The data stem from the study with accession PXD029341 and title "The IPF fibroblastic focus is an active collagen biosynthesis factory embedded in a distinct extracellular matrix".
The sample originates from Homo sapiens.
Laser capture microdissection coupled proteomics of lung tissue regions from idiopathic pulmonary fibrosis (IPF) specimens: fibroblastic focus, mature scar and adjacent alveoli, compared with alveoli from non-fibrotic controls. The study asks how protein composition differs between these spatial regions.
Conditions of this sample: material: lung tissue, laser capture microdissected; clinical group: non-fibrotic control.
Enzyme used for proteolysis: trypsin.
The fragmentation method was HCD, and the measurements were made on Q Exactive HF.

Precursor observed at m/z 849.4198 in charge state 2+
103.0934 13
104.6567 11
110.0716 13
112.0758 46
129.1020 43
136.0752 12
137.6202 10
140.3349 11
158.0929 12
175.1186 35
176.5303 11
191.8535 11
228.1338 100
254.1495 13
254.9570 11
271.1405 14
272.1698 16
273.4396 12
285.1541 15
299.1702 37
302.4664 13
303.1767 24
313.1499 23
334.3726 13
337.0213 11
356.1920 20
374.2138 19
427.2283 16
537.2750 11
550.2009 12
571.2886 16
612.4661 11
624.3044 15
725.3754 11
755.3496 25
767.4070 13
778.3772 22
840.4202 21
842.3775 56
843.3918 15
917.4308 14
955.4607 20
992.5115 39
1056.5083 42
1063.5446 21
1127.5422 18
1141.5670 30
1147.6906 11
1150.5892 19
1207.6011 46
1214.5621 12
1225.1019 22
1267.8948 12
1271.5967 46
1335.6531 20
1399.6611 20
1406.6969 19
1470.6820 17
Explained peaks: {"y1 +R": 175.12, "y3 +GA": 303.18, "y4 +A": 374.21, "y5 +Y": 537.28, "y7 +M[Oxidation]A": 755.35, "y8 +S": 842.38, "y9 +L": 955.46, "y10 +T": 1056.51, "y11 +A": 1127.54, "y13 +GS": 1271.60, "y15 +GA": 1399.66, "y16 +A": 1470.68, "b2 +AK[Formyl]": 228.13, "b3 +A": 299.17, "b4 +G": 356.19, "b5 +A": 427.23, "b7 +GS": 571.29, "y1-NH3": 158.09, "y8-CH4SO": 778.38, "y10-CH4SO": 992.51, "y11-CH4SO": 1063.54, "y13-CH4SO": 1207.60, "y15-CH4SO": 1335.65, "y16-CH4SO": 1406.70, "b8-H2O": 624.30, "prec-H2O^2": 840.42, "internal-K[Formyl]AG": 285.15, "immonium Y": 136.08}
Top candidate: AK[Formyl]AGAGSATLSM[Oxidation]AYAGAR
Assignment confidence: low, 50%
Lower-ranked matches: [Formyl]-AKAGAGSATLSM[Oxidation]AYAGAR, low, 40%
Same sequence; the site is what is uncertain.
Taxon: Homo sapiens; Measured neutral mass: 1696.825 Da